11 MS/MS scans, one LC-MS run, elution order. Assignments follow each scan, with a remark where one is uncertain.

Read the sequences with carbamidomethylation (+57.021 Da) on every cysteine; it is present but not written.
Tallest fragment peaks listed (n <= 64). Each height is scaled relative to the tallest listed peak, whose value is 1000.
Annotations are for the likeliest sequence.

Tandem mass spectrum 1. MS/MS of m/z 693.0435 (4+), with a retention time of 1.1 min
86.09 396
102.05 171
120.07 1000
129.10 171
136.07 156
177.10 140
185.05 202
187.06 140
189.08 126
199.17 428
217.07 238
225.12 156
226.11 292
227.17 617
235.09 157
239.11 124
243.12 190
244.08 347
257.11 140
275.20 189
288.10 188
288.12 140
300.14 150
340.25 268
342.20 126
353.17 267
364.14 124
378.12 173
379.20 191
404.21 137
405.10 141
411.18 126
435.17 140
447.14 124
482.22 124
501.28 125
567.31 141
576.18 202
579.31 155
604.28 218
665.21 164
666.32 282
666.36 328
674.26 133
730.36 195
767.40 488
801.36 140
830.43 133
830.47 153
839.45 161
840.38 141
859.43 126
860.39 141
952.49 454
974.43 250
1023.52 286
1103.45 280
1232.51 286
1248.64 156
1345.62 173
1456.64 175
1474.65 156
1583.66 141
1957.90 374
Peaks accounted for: b3 = 378.12 | b4-H2O = 447.14 | y4 = 567.31 | y5 = 730.36 | y12^2+ = 801.36 | y6 = 859.43 | y7 = 974.43 | y9 = 1232.51 | y10 = 1345.62 | y11-NH3 = 1456.64 | y16 = 1957.90
Assignment: DDFSEAFGGELQQLEEDEYYEKK 90%
Observed mass: 2768.145 Da

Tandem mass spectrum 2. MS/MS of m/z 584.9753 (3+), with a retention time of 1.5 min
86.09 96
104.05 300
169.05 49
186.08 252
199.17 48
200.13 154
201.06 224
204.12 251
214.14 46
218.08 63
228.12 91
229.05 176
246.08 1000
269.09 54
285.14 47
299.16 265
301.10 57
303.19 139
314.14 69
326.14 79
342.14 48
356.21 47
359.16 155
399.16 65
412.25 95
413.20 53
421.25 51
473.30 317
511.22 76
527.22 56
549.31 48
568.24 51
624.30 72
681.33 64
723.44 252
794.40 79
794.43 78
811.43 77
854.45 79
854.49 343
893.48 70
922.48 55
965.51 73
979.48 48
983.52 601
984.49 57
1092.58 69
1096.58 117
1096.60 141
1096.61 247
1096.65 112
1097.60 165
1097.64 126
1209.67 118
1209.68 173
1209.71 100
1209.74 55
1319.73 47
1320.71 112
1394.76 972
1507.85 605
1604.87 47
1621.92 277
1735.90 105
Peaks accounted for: y4-NH3^2+ = 200.13 | y5 = 473.30 | b5-NH3 = 527.22 | y7 = 723.44 | y8 = 854.49 | y9-H2O = 965.51 | y9 = 983.52 | y10 = 1096.61 | y11 = 1209.71 | y12-H2O = 1319.73 | y12-NH3 = 1320.71 | y13 = 1394.76 | y14 = 1507.85 | y15-NH3 = 1604.87 | y15 = 1621.92
Assignment: MNIGQILEMHLGLVGK 99%
Observed mass: 1751.904 Da

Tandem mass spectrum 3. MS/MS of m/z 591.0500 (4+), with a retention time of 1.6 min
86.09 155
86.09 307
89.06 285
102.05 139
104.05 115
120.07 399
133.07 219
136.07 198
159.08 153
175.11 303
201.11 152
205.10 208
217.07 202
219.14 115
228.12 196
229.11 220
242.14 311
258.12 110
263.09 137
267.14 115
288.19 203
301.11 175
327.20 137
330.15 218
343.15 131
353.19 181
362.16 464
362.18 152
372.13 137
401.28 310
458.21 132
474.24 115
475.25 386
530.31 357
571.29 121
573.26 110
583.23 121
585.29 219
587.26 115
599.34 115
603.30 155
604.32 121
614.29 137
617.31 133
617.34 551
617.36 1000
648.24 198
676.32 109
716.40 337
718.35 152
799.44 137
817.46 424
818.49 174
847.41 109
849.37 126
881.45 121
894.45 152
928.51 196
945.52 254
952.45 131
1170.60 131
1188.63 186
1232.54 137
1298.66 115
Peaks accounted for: Imm-L/I = 86.09 | y3 = 401.28 | b4 = 475.25 | b5-H2O = 585.29 | y5-H2O = 599.34 | b5 = 603.30 | y5 = 617.36 | b6 = 716.40 | b7-H2O = 799.44 | y7 = 817.46 | y8-NH3 = 928.51 | y8 = 945.52 | y10-H2O = 1170.60 | y10 = 1188.63 | y11-H2O = 1298.66
Assignment: VFDIQITDLQNEQTVSEILR 90%
Observed mass: 2360.171 Da

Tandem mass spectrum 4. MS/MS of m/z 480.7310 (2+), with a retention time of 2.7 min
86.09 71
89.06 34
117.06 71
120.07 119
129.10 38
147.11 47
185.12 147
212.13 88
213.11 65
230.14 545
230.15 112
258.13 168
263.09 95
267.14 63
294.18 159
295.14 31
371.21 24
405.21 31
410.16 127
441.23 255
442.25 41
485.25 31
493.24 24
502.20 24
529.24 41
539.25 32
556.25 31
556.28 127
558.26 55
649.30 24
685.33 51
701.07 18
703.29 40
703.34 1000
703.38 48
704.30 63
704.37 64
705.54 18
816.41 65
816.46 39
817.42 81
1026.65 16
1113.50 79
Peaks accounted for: a2 = 230.15 | y2 = 294.18 | b3 = 405.21 | y4-NH3 = 539.25 | y4 = 556.28 | b5-H2O = 649.30 | y5-H2O = 685.33 | y5 = 703.34
Assignment: EKFDFFK 75%
Observed mass: 959.447 Da

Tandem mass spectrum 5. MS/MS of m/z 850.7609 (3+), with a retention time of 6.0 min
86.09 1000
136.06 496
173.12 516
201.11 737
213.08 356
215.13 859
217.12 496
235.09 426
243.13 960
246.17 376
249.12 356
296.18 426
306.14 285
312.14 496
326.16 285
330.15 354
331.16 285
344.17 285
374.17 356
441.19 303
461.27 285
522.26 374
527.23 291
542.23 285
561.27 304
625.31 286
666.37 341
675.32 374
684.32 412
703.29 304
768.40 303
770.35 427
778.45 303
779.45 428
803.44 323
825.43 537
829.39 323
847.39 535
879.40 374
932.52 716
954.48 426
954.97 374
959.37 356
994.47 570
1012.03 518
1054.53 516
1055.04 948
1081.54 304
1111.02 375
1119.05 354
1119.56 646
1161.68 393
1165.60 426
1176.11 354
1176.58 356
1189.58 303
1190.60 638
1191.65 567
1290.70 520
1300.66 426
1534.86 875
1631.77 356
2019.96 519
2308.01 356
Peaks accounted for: y14^2+ = 825.43 | y8 = 932.52 | y16^2+ = 954.48 | y18^2+ = 1054.53 | y18^2+ iso1 = 1055.04 | y19^2+ = 1119.05 | y19^2+ iso1 = 1119.56 | y10 = 1161.68 | y11 = 1290.70 | y13 = 1534.86
Assignment: LSLESLEEDPFETKETLETLVK 90%
Observed mass: 2549.261 Da

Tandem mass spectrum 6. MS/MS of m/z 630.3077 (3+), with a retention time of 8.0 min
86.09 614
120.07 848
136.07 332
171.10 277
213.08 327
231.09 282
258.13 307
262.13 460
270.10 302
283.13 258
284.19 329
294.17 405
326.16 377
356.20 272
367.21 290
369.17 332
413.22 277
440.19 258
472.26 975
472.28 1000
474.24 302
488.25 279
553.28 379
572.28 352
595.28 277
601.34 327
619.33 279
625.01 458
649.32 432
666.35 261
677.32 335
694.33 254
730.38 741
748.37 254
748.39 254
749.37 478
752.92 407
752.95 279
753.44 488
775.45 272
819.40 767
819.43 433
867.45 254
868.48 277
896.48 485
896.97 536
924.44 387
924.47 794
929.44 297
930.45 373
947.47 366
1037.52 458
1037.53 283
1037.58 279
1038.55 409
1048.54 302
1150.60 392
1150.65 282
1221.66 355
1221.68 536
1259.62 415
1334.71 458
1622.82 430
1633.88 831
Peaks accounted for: Imm-L/I = 86.09 | y4 = 472.28 | y8^2+ = 474.24 | b5 = 595.28 | y5-H2O = 601.34 | b6-NH3 = 677.32 | y6-H2O = 730.38 | y6 = 748.39 | y7 = 819.43 | b8-H2O = 924.47 | y8-NH3 = 930.45 | y8 = 947.47 | y9 = 1048.54
Assignment: LGFYNVFTQAEFPLDK 90%
Observed mass: 1887.901 Da

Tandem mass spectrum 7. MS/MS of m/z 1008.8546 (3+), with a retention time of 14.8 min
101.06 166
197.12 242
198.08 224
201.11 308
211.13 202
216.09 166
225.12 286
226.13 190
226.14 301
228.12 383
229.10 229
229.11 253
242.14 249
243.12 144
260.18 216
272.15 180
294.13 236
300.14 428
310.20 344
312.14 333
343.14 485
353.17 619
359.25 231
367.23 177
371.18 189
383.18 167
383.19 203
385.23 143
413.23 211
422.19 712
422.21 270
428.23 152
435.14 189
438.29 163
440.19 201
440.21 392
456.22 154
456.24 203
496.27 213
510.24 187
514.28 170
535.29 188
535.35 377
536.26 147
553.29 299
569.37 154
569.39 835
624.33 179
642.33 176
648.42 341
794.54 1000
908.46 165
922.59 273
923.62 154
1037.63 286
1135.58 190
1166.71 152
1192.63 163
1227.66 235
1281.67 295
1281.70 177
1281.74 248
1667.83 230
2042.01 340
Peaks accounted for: b3-H2O = 353.17 | b4-H2O = 440.21 | internal LDIN = 456.24 | internal PKPIV = 535.35 | b5-H2O = 553.29 | y5 = 569.39 | b6-H2O = 624.33 | b6 = 642.33 | y7 = 794.54 | y9 = 922.59 | y10 = 1037.63 | y21^2+ = 1135.58 | b11-H2O = 1192.63 | y23^2+ = 1227.66 | y12 = 1281.70 | y16 = 1667.83 | y19 = 2042.01
Assignment: ELQSLALDINIFGDDVDEDGAPKPIVIK 90%
Observed mass: 3023.542 Da

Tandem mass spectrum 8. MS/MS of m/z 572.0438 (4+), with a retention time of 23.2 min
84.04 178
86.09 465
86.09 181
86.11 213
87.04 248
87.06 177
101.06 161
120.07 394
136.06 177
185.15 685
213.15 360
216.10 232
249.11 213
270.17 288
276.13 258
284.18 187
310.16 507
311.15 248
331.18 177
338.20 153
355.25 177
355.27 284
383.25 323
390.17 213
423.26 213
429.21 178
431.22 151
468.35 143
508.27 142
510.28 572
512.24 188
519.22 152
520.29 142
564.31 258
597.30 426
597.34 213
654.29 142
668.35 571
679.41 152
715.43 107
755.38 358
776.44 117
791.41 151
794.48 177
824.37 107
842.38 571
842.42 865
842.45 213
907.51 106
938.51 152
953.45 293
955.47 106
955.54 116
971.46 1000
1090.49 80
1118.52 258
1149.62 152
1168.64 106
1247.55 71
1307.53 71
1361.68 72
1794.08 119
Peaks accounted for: Imm-L/I = 86.09 | Imm-N = 87.06 | y3 = 423.26 | y4 = 510.28 | y6 = 668.35 | y7 = 755.38 | y8 = 842.42 | y9-H2O = 953.45 | y9 = 971.46 | y10 = 1118.52
Assignment: TINIINTVLGQFESSASSLYK 90%
Observed mass: 2284.146 Da

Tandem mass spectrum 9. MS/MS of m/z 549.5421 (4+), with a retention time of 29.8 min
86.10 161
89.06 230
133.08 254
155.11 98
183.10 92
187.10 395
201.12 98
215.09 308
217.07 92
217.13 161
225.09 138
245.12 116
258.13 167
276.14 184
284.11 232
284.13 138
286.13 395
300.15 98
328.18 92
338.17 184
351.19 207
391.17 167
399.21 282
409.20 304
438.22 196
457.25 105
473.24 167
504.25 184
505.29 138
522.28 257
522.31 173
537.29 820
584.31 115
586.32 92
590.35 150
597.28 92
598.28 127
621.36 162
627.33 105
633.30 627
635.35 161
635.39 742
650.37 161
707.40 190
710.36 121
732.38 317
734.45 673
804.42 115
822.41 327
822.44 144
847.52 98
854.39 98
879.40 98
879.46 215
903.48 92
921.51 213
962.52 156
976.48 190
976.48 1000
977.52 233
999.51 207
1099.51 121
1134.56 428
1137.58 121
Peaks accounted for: Imm-L/I = 86.10 | b5 = 522.31 | internal PFVEL = 586.32 | y5 = 633.30 | b6 = 635.39 | y6 = 732.38 | b7 = 734.45 | b8 = 847.52 | y7 = 879.46 | y8 = 976.48 | y10 = 1134.56
Assignment: SHIALLVLDVSAPFVELDEK 90%
Observed mass: 2194.139 Da

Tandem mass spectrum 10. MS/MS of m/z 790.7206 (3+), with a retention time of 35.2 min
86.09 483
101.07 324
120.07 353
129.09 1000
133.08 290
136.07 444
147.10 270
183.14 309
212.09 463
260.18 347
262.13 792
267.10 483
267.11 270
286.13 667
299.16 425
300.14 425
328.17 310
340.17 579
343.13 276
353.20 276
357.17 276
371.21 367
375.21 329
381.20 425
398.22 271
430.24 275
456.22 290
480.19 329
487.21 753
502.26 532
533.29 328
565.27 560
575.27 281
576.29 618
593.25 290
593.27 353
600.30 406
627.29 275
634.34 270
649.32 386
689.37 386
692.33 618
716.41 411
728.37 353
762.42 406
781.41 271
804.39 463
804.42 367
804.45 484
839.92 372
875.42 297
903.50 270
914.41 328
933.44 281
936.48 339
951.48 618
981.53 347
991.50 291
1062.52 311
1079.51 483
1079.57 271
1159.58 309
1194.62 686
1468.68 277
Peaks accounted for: a2 = 267.11 | y3 = 375.21 | b4 = 480.19 | b5-H2O = 575.27 | y5 = 576.29 | b5 = 593.27 | y6 = 689.37 | b6 = 692.33 | y7 = 804.42 | y14^2+ = 839.92 | y8 = 951.48 | y9-NH3 = 1062.52 | y9 = 1079.51 | y12 = 1468.68
Assignment: MYQGIVPIEM(ox)LQFDISNLKD 90%
Observed mass: 2369.140 Da

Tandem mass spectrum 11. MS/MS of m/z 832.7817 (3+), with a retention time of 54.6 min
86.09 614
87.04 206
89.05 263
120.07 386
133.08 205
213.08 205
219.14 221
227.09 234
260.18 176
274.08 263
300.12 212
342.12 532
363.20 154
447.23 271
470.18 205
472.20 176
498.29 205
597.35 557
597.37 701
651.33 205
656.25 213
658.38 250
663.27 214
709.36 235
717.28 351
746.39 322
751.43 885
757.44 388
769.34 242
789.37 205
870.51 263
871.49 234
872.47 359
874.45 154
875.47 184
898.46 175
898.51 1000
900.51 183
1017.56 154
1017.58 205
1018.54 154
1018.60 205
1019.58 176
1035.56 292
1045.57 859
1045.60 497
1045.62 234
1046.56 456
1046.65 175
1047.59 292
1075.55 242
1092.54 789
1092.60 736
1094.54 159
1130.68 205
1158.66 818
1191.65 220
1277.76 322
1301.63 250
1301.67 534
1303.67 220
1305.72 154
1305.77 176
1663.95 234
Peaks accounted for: b4 = 498.29 | b5 = 597.37 | y6 = 658.38 | internal PGFFIF = 709.36 | b7 = 751.43 | y7 = 757.44 | a8 = 870.51 | y8 = 872.47 | b8 = 898.51 | a9 = 1017.58 | y9 = 1035.56 | b9 = 1045.57 | y10-NH3 = 1075.55 | y10 = 1092.54 | b10 = 1158.66 | y11 = 1191.65 | b11 = 1305.72
Assignment: RELVVPGFFIFVGYDVNNAVLK 90%
Observed mass: 2495.323 Da

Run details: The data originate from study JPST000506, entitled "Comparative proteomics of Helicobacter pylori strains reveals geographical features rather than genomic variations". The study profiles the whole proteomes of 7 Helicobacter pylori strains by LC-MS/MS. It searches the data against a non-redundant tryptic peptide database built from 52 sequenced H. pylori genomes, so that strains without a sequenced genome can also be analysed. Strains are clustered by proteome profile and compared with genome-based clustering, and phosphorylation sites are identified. The sample: organism: Helicobacter pylori. The protein sample was treated with trypsin for digestion.